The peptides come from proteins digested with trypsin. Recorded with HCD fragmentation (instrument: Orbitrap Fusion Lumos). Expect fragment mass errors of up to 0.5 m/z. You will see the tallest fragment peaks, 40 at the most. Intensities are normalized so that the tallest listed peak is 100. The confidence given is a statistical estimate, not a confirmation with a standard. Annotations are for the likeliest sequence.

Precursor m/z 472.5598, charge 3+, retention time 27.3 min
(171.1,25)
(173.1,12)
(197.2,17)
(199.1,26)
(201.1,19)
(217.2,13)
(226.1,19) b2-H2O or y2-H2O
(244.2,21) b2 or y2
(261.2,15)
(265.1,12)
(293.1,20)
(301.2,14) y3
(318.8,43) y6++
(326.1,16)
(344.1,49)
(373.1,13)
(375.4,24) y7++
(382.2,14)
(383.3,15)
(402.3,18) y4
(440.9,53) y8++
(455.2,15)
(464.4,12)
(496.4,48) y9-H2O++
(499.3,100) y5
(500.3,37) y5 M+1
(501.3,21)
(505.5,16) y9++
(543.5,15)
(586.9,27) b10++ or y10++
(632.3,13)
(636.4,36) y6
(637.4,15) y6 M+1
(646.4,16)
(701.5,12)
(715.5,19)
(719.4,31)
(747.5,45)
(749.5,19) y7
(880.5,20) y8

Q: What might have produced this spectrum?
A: ENYEMLHPTGPK (confidence 0.99)

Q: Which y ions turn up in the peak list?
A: y3, y4, y5, y6, y7, y8 and y9.